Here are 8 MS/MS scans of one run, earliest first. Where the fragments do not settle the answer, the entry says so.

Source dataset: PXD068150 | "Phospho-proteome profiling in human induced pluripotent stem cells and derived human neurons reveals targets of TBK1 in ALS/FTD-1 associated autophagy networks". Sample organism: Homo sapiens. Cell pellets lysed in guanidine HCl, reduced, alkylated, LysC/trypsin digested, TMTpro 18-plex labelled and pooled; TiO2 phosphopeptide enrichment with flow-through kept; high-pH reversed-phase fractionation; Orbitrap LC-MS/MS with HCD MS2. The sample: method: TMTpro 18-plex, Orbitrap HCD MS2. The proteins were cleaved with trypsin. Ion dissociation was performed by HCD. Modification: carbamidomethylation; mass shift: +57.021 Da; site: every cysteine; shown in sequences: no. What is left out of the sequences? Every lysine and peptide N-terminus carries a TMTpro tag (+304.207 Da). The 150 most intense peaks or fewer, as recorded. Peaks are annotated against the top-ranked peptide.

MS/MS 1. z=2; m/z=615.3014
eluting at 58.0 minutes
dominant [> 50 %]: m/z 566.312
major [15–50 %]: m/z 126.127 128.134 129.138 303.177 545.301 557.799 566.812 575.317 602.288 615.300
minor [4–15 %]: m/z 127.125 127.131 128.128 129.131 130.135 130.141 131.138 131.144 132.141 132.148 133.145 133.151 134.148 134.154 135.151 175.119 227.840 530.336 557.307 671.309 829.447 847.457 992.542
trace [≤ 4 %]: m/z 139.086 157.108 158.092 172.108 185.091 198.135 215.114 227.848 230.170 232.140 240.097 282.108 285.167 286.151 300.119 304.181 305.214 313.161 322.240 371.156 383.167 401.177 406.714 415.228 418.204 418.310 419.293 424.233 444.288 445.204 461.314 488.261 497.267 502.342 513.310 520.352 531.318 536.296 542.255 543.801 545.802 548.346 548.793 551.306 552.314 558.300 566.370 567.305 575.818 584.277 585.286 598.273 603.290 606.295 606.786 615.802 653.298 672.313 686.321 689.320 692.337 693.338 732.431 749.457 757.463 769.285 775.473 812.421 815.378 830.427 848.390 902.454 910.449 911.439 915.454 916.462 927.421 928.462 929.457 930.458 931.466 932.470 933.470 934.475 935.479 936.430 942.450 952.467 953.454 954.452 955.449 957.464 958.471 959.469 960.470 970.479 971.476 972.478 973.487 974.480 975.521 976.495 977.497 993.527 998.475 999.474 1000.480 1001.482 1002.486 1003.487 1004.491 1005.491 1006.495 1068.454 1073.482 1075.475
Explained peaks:
175.119	y1 +R
232.140	y2 +G
303.177	y3 +A
418.204	y4 +D
602.288	y6 +PS
769.285	y7 +S(ph)
461.314	b1 +R
927.421	b5
157.108	y1-H2O
158.092	y1-NH3
215.114	y2-NH3
285.167	y3-H2O
286.151	y3-NH3
401.177	y4-NH3
584.277	y6-H2O
671.309	y7-H3PO4
530.336	b2-H3PO4
829.447	b5-H3PO4
415.228	b5-H3PO4++
566.312	precursor-H3PO4++
606.295	precursor-H2O++
606.786	precursor-NH3++
615.300	precursor++
185.091	int(PS)
282.108	int(PSD-H2O)
300.119	int(PSD)
371.156	int(PSDA)
305.214	tag ion
126.127	reporter
127.125	reporter
127.131	reporter
128.128	reporter
128.134	reporter
129.131	reporter
129.138	reporter
130.135	reporter
130.141	reporter
131.138	reporter
131.144	reporter
132.141	reporter
132.148	reporter
133.145	reporter
133.151	reporter
134.148	reporter
134.154	reporter
135.151	reporter
304.181	y3 isotope
566.812	precursor-H3PO4++ isotope
603.290	y6 isotope
615.802	precursor++ isotope
672.313	y7-H3PO4 isotope
Proposed peptide: RS(ph)PSDAGR (prob. 95%)
Mods: phosphorylation on S2
Theoretical neutral mass: 1228.5886 Da
Bonds covered: 6 of 7
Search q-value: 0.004
Protein match: Neuron navigator 2 (NAV2, Q8IVL1)
Precursor neutral mass: 1228.588 Da
Residues whose order the peaks leave open: P3-S4

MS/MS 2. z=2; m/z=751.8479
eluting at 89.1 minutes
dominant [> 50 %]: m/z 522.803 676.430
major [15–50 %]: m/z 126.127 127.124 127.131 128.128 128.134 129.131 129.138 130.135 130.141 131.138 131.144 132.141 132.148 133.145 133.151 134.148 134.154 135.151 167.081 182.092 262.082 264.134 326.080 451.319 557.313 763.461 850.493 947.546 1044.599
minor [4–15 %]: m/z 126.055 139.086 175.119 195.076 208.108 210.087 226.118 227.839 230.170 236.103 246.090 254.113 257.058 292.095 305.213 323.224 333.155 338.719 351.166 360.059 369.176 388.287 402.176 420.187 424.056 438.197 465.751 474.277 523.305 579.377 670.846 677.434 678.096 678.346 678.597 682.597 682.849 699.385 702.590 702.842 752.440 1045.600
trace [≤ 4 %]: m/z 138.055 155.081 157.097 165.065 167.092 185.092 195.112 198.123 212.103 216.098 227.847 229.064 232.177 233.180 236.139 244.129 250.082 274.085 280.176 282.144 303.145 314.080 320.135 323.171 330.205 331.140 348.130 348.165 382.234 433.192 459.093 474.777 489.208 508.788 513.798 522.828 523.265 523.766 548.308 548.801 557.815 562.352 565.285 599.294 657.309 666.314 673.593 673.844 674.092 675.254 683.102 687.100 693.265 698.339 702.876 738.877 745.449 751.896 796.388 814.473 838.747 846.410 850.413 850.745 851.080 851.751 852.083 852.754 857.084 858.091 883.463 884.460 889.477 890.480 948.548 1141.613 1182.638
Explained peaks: nothing assigned
Proposed peptide: unidentified
Precursor neutral mass: 1501.681 Da

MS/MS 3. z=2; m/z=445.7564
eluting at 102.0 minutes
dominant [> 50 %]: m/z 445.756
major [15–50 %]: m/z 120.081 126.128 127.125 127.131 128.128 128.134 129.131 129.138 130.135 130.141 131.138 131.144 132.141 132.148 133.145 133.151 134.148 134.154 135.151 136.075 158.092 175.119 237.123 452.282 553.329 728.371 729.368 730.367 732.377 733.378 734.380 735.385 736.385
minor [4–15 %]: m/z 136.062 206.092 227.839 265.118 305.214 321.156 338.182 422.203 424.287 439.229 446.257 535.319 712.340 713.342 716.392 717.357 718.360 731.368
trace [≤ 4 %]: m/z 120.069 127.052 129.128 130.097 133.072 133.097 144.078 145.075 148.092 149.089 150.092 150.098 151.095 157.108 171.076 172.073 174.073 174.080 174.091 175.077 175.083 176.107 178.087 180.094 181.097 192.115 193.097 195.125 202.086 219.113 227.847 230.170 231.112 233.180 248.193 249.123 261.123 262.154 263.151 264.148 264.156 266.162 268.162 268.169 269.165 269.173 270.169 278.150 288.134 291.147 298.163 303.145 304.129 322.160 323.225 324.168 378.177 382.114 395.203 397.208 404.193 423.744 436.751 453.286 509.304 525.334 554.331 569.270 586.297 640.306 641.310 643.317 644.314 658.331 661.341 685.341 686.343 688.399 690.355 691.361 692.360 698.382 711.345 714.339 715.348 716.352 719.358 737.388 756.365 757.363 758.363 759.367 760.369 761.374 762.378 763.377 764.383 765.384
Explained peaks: nothing assigned
Proposed peptide: unidentified
Precursor neutral mass: 889.498 Da

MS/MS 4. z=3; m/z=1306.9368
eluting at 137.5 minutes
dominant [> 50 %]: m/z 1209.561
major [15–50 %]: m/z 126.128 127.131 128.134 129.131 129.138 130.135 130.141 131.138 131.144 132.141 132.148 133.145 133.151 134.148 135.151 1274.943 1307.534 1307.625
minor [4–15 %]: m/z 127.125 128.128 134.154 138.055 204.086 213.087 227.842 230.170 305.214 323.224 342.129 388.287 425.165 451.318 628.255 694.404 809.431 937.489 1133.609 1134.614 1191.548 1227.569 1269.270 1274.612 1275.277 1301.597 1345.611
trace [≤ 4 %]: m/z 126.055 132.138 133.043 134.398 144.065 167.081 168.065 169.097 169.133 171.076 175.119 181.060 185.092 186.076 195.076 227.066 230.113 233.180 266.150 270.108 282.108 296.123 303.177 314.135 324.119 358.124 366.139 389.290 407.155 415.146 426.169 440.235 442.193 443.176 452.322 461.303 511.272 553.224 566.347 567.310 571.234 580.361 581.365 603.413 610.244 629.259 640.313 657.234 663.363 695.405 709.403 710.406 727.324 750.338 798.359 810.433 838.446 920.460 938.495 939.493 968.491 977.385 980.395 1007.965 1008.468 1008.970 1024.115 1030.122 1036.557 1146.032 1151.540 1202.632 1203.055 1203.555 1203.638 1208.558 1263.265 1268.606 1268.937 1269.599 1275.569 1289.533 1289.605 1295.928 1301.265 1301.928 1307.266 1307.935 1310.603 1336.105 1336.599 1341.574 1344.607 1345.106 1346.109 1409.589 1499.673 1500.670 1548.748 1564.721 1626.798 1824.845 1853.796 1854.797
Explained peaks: nothing assigned
Proposed peptide: unidentified
Precursor neutral mass: 3917.789 Da

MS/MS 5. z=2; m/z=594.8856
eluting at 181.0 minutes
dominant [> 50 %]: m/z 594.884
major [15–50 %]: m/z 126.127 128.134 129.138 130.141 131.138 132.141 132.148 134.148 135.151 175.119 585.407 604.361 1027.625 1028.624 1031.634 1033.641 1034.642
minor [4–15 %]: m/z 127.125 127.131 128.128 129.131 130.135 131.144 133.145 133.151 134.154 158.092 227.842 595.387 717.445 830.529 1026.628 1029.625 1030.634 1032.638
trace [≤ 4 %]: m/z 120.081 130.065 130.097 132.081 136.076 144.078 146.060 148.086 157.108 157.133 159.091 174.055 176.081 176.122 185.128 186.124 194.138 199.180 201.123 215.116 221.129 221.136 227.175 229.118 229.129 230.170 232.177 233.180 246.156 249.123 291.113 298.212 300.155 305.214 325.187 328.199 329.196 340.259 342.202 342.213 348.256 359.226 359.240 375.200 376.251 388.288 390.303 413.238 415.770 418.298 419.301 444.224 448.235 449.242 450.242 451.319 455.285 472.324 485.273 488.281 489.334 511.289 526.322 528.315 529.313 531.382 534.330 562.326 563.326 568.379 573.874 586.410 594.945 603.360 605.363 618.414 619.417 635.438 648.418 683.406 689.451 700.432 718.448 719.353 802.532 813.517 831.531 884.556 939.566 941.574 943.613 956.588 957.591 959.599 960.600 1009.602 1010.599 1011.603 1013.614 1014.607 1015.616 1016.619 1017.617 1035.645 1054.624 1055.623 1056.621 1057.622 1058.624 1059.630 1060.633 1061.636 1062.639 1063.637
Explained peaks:
175.119	y1 +R
246.156	y2 +A
359.240	y3 +L
472.324	y4 +L
585.407	y5 +I
700.432	y6 +D
813.517	y7 +L
376.251	b1 +A
489.334	b2 +L
604.361	b3 +D
717.445	b4 +I
830.529	b5 +L
943.613	b6 +L
157.108	y1-H2O
158.092	y1-NH3
229.129	y2-NH3
342.213	y3-NH3
568.379	y5-NH3
683.406	y6-NH3
348.256	a1
689.451	a4
802.532	a5
594.884	precursor++
157.133	int(LA-CO)
185.128	int(LA)
199.180	int(IL-CO)
201.123	int(LD-CO)
227.175	int(IL)
229.118	int(LD)
298.212	int(LLA)
340.259	int(ILL)
342.202	int(LDI)
455.285	int(LDIL)
305.214	tag ion
126.127	reporter
127.125	reporter
127.131	reporter
128.128	reporter
128.134	reporter
129.131	reporter
129.138	reporter
130.135	reporter
130.141	reporter
131.138	reporter
131.144	reporter
132.141	reporter
132.148	reporter
133.145	reporter
133.151	reporter
134.148	reporter
134.154	reporter
135.151	reporter
176.122	y1 isotope
586.410	y5 isotope
595.387	precursor++ isotope
605.363	b3 isotope
718.448	b4 isotope
831.531	b5 isotope
Proposed peptide: ALDILLAR (prob. 95%)
Mods: only the fixed ones
Theoretical neutral mass: 1187.7562 Da
Bonds covered: 7 of 7
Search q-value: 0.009
Protein match: E3 ubiquitin-protein ligase TRIM71 (TRIM71, Q2Q1W2)
Precursor neutral mass: 1187.757 Da
Residues whose order the peaks leave open: none

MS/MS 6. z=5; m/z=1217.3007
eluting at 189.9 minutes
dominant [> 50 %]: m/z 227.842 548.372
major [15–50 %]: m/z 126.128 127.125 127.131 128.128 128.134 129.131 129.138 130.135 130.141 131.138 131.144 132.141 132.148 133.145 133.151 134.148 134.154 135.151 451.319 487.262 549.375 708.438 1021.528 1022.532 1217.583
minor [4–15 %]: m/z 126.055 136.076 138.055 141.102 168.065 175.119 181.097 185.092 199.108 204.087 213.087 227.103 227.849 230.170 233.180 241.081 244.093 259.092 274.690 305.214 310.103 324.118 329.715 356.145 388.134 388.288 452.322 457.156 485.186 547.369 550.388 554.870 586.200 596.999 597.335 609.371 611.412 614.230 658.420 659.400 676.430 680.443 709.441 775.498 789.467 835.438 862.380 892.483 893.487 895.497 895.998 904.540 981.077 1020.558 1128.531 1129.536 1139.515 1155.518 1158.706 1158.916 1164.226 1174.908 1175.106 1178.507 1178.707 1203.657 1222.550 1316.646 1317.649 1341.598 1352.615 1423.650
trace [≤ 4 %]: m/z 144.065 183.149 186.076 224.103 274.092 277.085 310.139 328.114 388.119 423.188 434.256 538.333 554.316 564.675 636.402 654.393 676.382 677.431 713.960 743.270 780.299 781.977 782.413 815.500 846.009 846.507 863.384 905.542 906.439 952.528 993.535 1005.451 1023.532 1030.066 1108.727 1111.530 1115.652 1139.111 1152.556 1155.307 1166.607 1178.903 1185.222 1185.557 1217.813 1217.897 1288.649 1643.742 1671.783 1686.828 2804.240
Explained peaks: nothing assigned
Proposed peptide: none found
Precursor neutral mass: 6081.467 Da

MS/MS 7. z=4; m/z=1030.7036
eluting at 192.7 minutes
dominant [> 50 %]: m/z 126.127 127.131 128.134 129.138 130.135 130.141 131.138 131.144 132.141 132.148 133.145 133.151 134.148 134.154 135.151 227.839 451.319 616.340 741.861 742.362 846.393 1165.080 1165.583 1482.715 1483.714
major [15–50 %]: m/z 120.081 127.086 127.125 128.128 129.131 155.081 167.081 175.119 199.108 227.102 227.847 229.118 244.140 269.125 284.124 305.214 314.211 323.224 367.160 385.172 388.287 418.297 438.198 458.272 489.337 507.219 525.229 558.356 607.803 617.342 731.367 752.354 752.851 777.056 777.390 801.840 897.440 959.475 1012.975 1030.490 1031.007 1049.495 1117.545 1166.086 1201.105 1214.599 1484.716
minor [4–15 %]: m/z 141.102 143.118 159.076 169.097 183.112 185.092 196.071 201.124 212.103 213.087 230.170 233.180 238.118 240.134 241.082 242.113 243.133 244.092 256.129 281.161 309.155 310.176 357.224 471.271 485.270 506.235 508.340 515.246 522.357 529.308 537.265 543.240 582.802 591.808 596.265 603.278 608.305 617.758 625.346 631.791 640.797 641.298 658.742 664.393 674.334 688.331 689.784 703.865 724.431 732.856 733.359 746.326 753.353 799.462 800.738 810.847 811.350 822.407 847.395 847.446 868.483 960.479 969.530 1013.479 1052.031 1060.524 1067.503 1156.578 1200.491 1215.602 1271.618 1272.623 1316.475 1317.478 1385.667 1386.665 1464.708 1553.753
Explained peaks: nothing assigned
Proposed peptide: not identified
Precursor neutral mass: 4118.785 Da

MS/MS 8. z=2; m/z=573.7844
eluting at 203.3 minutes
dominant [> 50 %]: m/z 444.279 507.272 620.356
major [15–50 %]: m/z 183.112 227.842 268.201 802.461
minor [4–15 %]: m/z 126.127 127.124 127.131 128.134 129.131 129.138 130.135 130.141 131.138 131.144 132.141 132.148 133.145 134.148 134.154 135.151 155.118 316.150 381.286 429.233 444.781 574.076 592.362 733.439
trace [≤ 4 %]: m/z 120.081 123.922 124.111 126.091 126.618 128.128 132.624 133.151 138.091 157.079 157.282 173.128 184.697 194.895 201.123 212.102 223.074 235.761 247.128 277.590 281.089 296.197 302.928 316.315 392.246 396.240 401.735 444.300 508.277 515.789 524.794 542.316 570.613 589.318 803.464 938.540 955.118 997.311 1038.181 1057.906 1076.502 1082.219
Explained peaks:
247.128	y2 +LD
392.246	b1 +S
507.272	b2 +D
620.356	b3 +I
733.439	b4 +I
316.150	y3-H3PO4
429.233	y4-H3PO4
542.316	y5-H3PO4
802.461	b5-H3PO4
592.362	a3
524.794	precursor-H3PO4++
281.089	int(IS(ph))
126.127	reporter
127.124	reporter
127.131	reporter
128.128	reporter
128.134	reporter
129.131	reporter
129.138	reporter
130.135	reporter
130.141	reporter
131.138	reporter
131.144	reporter
132.141	reporter
132.148	reporter
133.145	reporter
133.151	reporter
134.148	reporter
134.154	reporter
135.151	reporter
508.277	b2 isotope
803.464	b5-H3PO4 isotope
Proposed peptide: SDIIS(ph)LD (prob. 70%); else something unlisted (prob. 30%)
Precursor neutral mass: 1145.554 Da